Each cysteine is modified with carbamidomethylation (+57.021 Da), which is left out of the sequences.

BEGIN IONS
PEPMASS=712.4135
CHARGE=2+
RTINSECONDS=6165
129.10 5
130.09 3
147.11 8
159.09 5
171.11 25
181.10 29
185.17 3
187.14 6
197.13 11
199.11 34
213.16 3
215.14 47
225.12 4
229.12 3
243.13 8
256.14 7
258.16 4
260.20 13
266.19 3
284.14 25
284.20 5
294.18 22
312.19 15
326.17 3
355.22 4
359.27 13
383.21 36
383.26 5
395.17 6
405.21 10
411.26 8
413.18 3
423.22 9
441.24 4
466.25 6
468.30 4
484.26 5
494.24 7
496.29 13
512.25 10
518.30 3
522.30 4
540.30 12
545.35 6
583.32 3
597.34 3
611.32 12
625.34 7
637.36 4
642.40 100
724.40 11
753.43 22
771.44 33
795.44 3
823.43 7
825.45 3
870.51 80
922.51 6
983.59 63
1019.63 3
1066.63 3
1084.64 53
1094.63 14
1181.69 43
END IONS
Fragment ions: y1 at 147.11 | y2 at 260.20 | y3 at 359.27 | y4 at 545.35 | y5 at 642.40 | y6 at 771.44 | y7 at 870.51 | y8 at 983.59 | y9 at 1084.64 | y10 at 1181.69 | b2 at 243.13 | b4 at 441.24 | y1-18 at 129.10 | y1-17 at 130.09 | y6-18 at 753.43 | y9-18 at 1066.63 | b2-18 at 225.12 | b4-18 at 423.22 | a2 at 215.14 | a3 at 312.19 | int(PT-28) at 171.11 | int(PT-18) at 181.10 | int(IV-28) at 185.17 | int(PT) at 199.11 | int(IV) at 213.16 | int(VE) at 229.12 | int(PW-28) at 256.14 | int(PW) at 284.14 | int(VEP) at 326.17 | int(PWV) at 383.21 | int(EPW-18) at 395.17 | int(PTIV) at 411.26 | int(EPW) at 413.18 | int(PWVL) at 496.29 | int(VEPW) at 512.25 | int(PTIVE) at 540.30 | int(PTIVEP) at 637.36 | imm(W) at 159.09
Proposed sequence: ELPTIVEPWVLK (very strong)
Formula: C69H110N14O18
Theoretical neutral mass: 1422.8123 Da
Error: +0.1 ppm
Intensity explained: 82%
Cleavages seen: 10 of 11
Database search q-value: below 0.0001

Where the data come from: Digestion: trypsin. Note that the instrument was Orbitrap Fusion Lumos.